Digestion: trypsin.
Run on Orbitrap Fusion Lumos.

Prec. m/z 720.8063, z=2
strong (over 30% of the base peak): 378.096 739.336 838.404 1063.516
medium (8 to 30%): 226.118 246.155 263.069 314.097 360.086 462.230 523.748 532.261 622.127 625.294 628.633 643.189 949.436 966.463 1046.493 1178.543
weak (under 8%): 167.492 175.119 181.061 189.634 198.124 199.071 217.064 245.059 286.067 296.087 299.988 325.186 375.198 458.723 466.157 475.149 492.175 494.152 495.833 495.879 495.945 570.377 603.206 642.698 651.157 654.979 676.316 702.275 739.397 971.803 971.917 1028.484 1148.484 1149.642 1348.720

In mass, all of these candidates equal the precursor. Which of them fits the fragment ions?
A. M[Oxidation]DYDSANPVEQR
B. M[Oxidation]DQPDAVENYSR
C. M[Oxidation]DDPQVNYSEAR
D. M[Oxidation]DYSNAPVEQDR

The answer is M[Oxidation]DDPQVNYSEAR, option C. Matches among the b and y ions: 3 for A, 5 for B, 16 for C and 3 for D.

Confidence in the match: very high
Peak annotations: 175.119 y1; 198.124 PQ-CO internal; 199.071 b2-CH4SO; 226.118 PQ internal; 245.059 b2-H2O; 246.155 y2; 263.069 b2; 314.097 b3-CH4SO; 325.186 PQV internal; 360.086 b3-H2O; 375.198 y3; 378.096 b3; 462.230 y4; 475.149 b4; 523.748 y9-NH3²⁺; 532.261 y9²⁺; 603.206 b5; 625.294 y5; 702.275 b6; 739.336 y6; 838.404 y7; 949.436 y8-NH3; 966.463 y8; 1046.493 y9-NH3; 1063.516 y9; 1178.543 y10